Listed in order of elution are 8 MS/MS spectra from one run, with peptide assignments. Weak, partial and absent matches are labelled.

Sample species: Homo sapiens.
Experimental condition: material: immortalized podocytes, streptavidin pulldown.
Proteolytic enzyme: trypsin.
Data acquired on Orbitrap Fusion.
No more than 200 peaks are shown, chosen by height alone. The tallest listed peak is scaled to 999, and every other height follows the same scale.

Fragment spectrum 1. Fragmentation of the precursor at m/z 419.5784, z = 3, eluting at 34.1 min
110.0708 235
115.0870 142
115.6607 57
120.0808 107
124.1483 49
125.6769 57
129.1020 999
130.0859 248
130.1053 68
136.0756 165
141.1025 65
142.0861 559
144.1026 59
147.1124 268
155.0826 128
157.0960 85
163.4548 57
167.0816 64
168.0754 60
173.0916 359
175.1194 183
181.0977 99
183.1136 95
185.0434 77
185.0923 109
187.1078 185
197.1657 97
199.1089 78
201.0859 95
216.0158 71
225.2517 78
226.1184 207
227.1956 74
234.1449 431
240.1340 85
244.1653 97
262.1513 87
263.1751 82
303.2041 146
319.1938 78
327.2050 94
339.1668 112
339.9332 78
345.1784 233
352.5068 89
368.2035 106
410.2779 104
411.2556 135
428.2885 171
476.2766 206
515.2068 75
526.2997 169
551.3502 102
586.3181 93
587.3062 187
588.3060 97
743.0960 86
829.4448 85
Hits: {"K(cm)KIPQQLESK": "likely", "KK(cm)IPQQLESK": "unlikely"}
What each peak is (top candidate): 129.1020 y(1)-H2O, 130.0859 y(1)-NH3, 130.1053 y(1)-H2O M+1, 147.1124 y(1), 173.0916 y(3)-H2O^2+, 234.1449 y(2), 263.1751 b(4)^2+, 327.2050 b(5)^2+, 345.1784 y(3)-H2O, 410.2779 b(3)-H2O, 411.2556 b(3)-NH3, 428.2885 b(3), 476.2766 y(4), 586.3181 y(5)-H2O, 587.3062 y(5)-NH3, 588.3060 y(5)-NH3 M+1, 829.4448 y(7)

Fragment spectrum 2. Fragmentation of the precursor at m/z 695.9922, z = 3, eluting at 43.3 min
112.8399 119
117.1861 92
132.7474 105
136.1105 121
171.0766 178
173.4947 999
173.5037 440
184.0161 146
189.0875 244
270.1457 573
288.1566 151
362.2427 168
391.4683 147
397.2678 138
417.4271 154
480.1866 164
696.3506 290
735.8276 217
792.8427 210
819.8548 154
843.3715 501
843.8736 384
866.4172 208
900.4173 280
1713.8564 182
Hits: {"STVLTN(deam)GEAAM(ox)QSSNSESKK": "possible", "STVLTNGEAAM(ox)Q(deam)SSNSESKK": "unlikely", "STVLTNGEAAM(ox)QSSN(deam)SESKK": "unlikely"}
What each peak is (top candidate): 171.0766 b(2)-H2O, 189.0875 b(2), 270.1457 b(3)-H2O, 288.1566 b(3), 362.2427 y(3), 792.8427 y(15)^2+, 843.3715 y(16)^2+, 843.8736 y(16)^2+ M+1, 866.4172 y(8)

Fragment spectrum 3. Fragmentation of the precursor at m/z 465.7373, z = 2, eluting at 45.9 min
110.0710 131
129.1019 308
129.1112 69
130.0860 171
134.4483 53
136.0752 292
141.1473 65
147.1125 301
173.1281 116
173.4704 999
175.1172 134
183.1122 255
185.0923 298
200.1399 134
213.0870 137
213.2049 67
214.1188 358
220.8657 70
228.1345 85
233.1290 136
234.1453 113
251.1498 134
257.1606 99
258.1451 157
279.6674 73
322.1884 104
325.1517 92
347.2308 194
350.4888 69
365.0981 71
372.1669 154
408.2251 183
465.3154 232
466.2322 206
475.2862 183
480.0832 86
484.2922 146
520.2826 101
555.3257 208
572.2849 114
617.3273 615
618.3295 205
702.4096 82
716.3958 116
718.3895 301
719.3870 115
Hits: {"DPYAHLSK": "confident"}
Chemical formula: C42H63N11O13; Monoisotopic mass: 929.4607 Da; Share of listed intensity explained: 38%; Residues the ladder does not order: none
What each peak is: 110.0710 imm(H), 129.1019 y(1)-H2O, 130.0860 y(1)-NH3, 136.0752 imm(Y), 147.1125 y(1), 185.0923 a(2), 213.0870 b(2), 234.1453 y(2), 322.1884 int. AHL, 347.2308 y(3), 372.1669 int. YAH, 408.2251 y(7)^2+, 484.2922 y(4), 555.3257 y(5), 718.3895 y(6), 719.3870 y(6) M+1

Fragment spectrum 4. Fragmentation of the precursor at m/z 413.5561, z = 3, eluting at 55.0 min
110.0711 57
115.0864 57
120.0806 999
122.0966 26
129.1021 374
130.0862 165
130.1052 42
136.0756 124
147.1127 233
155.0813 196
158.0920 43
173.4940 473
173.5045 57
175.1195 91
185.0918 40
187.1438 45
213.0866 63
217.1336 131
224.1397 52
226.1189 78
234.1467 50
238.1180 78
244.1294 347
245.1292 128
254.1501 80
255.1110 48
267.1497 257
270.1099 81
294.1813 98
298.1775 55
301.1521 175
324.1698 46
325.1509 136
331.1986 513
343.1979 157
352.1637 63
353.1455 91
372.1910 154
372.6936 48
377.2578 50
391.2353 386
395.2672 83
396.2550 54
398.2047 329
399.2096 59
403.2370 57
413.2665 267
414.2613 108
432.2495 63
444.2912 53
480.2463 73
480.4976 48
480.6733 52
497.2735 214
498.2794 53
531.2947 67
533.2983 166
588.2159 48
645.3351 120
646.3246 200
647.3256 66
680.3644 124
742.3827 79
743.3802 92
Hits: {"KDPGVPNS(-h2o)APFK": "probable"}
Chemical formula: C57H87N15O16; Monoisotopic mass: 1237.6455 Da; Share of listed intensity explained: 46%; Residues the ladder does not order: K1-D2, P3-G4, S8-A9
What each peak is: 120.0806 imm(F), 129.1021 y(1)-H2O, 130.0862 y(1)-NH3, 130.1052 y(1)-H2O M+1, 147.1127 y(1), 226.1189 b(2)-H2O, 238.1180 int. S(-h2o)AP, 244.1294 b(2), 254.1501 int. PGV, 255.1110 int. NS(-h2o)A, 270.1099 int. DPG, 294.1813 y(2), 352.1637 int. PNS(-h2o)A, 391.2353 y(3), 398.2047 b(4), 399.2096 b(4) M+1, 480.2463 b(5)-NH3, 497.2735 b(5), 498.2794 b(5) M+1, 531.2947 y(5), 645.3351 y(6), 742.3827 y(7)

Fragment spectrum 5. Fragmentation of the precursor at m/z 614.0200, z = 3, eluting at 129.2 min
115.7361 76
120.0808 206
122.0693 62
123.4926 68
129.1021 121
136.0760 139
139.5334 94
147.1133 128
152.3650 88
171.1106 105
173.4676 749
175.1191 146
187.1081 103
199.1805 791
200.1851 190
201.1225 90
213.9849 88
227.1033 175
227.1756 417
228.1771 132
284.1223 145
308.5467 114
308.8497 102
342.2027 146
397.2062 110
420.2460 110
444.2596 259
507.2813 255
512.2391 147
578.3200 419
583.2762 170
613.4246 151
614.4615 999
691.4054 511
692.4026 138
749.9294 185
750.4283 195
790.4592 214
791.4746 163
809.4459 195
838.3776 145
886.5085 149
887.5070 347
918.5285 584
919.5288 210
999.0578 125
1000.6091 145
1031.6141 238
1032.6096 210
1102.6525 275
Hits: {"ILDPEGLALGAVIASSK(cm)K": "likely"}
What each peak is: 129.1021 y(1)-H2O, 147.1133 y(1), 199.1805 a(2), 200.1851 a(2) M+1, 227.1033 int. PE, 227.1756 b(2), 228.1771 b(2) M+1, 342.2027 b(3), 397.2062 int. PEGL, 420.2460 y(3), 507.2813 y(4), 578.3200 y(5), 691.4054 y(6), 692.4026 y(6) M+1, 749.9294 y(15)^2+, 750.4283 y(15)^2+ M+1, 790.4592 y(7), 809.4459 b(8), 918.5285 y(9), 919.5288 y(9) M+1, 1031.6141 y(10), 1032.6096 y(10) M+1, 1102.6525 y(11)

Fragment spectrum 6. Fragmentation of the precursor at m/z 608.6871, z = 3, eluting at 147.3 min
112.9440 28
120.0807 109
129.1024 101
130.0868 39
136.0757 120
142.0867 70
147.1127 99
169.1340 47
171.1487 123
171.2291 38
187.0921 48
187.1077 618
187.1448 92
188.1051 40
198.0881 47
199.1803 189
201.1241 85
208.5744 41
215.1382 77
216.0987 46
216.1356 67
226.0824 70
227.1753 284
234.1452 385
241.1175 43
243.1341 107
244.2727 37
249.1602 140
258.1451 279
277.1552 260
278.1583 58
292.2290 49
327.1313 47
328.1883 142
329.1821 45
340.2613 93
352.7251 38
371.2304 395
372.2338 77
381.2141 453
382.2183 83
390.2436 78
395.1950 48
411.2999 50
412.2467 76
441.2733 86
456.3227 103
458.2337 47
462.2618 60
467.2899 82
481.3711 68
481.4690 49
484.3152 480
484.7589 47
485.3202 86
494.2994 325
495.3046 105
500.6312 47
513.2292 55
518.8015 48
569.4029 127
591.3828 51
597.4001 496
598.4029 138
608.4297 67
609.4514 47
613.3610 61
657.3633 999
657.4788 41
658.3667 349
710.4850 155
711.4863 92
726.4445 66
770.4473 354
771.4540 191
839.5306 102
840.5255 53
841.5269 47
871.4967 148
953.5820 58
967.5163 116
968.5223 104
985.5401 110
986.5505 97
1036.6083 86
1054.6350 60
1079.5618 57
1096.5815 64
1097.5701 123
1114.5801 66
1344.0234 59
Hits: {"AK(cm)LIILENTIYLFSK": "likely"}
What each peak is: 120.0807 imm(F), 129.1024 y(1)-H2O, 130.0868 y(1)-NH3, 136.0757 imm(Y), 147.1127 y(1), 187.1448 int. TI-CO, 188.1051 int. NT-CO, 198.0881 int. NT-H2O, 199.1803 int. LI-CO, 215.1382 int. TI, 216.0987 int. NT, 216.1356 y(2)-H2O, 227.1753 int. LI, 234.1452 y(2), 241.1175 b(2)-NH3, 243.1341 int. LE, 249.1602 int. IY-CO, 258.1451 b(2), 277.1552 int. IY, 278.1583 int. IY M+1, 329.1821 y(5)^2+, 340.2613 int. LII, 371.2304 b(3), 372.2338 b(3) M+1, 381.2141 y(3), 382.2183 y(3) M+1, 390.2436 int. IYL, 456.3227 a(4), 467.2899 b(4)-NH3, 484.3152 b(4), 484.7589 y(8)-NH3^2+, 485.3202 b(4) M+1, 494.2994 y(4), 495.3046 y(4) M+1, 518.8015 b(9)-H2O^2+, 569.4029 a(5), 597.4001 b(5), 598.4029 b(5) M+1, 657.3633 y(5), 658.3667 y(5) M+1, 710.4850 b(6), 711.4863 b(6) M+1, 770.4473 y(6), 771.4540 y(6) M+1, 839.5306 b(7), 871.4967 y(7), 985.5401 y(8), 986.5505 y(8) M+1, 1036.6083 b(9)-H2O, 1096.5815 y(9)-H2O, 1114.5801 y(9)

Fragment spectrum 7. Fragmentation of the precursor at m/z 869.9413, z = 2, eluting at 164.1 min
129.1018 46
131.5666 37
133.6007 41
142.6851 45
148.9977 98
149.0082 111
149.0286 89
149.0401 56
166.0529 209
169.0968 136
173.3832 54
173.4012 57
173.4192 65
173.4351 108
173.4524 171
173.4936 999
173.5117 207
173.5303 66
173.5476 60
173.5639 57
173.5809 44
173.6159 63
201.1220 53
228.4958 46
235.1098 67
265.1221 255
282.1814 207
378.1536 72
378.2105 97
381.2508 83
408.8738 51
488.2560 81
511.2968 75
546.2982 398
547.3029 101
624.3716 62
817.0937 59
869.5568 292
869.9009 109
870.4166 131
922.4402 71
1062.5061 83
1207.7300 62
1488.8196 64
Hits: {"YAIC(cm)SALAASALPALVM(ox)": "probable"}
Chemical formula: C77H127N17O24S2; Monoisotopic mass: 1737.8681 Da; Share of listed intensity explained: 29%; Residues the ladder does not order: Y1-A2, I3-A9, S10-L12, P13-A14
What each peak is: 166.0529 y(1), 235.1098 b(2), 265.1221 y(2), 282.1814 int. ALP, 378.2105 y(3), 381.2508 int. PALV, 546.2982 y(5), 547.3029 y(5) M+1, 922.4402 b(9), 1062.5061 b(11)-H2O

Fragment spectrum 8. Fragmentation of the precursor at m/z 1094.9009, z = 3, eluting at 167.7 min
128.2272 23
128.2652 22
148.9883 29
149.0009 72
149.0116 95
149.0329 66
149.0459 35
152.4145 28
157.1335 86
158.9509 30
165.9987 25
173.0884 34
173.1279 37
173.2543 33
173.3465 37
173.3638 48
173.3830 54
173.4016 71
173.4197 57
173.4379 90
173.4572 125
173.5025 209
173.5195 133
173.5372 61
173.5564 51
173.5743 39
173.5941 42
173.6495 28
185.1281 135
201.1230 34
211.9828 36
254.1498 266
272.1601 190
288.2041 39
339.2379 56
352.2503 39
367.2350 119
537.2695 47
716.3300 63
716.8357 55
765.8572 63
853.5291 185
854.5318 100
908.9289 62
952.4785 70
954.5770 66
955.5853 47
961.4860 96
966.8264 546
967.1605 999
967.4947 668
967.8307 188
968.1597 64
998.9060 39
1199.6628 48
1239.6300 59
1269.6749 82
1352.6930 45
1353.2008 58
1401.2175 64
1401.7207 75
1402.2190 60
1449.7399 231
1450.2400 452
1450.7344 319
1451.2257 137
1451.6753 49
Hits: {"ALSIPPNIDVLLC(cm)EQEVVADETPAVQAVLR and a sodium ion in place of a proton (+21.982 Da), position not fixed by the fragments": "possible"}
What each peak is: 157.1335 a(2), 185.1281 b(2), 254.1498 b(3)-H2O, 272.1601 b(3), 288.2041 y(2), 367.2350 b(4)-H2O, 853.5291 y(8), 854.5318 y(8) M+1, 954.5770 y(9), 955.5853 y(9) M+1, 1269.6749 y(12), 1352.6930 y(24)^2+, 1353.2008 y(24)^2+ M+1, 1401.2175 y(25)^2+, 1401.7207 y(25)^2+ M+1, 1402.2190 y(25)^2+ M+2, 1449.7399 y(26)^2+, 1450.2400 y(26)^2+ M+1, 1450.7344 y(26)^2+ M+2, 1451.2257 y(26)^2+ M+3